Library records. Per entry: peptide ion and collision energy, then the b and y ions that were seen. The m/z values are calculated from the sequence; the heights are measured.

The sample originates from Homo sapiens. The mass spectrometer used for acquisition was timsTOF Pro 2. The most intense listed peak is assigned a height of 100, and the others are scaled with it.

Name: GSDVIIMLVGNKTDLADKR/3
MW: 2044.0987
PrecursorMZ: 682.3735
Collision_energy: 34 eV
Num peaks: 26
260.088 42 b3
303.214 47 y2
359.156 100 b4
418.241 18 y3
472.240 46 b5
473.769 15 y8^2+
489.278 47 y4
559.302 65 y10^2+
585.324 45 b6
602.362 42 y5
608.836 42 y11^2+
665.378 67 y12^2+
716.365 16 b7
717.389 7 y6
730.898 33 y13^2+
778.921 40 b15^2+
787.440 72 y14^2+
818.437 36 y7
843.982 38 y15^2+
893.516 30 y16^2+
946.532 17 y8
1060.575 33 y9
1117.596 55 y10
1216.664 34 y11
1329.749 6 y12
1460.789 6 y13

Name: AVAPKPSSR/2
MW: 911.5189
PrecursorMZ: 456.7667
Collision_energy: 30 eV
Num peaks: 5
349.183 16 y3
446.236 80 y4
574.331 35 y5
671.383 100 y6
742.421 17 y7

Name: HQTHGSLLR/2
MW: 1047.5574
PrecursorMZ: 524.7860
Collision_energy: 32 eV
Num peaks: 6
367.172 40 b3
488.319 20 y4
545.341 100 y5
682.399 67 y6
783.447 93 y7
911.506 65 y8

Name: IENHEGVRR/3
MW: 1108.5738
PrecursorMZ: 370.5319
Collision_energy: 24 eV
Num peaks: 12
243.134 16 b2
244.159 30 y4^2+
308.680 32 y5^2+
331.220 7 y2
377.209 80 y6^2+
430.288 17 y3
434.231 100 y7^2+
468.238 19 b8^2+
487.310 65 y4
494.236 22 b4
498.752 82 y8^2+
616.353 59 y5

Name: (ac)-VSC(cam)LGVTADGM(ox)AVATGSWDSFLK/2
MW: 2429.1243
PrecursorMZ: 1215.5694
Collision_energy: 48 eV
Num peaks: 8
260.197 100 y2
494.297 85 y4
609.324 42 y5
882.436 38 y7
939.457 49 y8
1040.505 32 y9
1111.542 66 y10
1281.647 62 y12

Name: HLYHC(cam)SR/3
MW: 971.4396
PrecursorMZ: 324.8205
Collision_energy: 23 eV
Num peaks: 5
262.151 43 y2
280.124 100 y4^2+
422.182 61 y3
559.241 38 y4
722.304 33 y5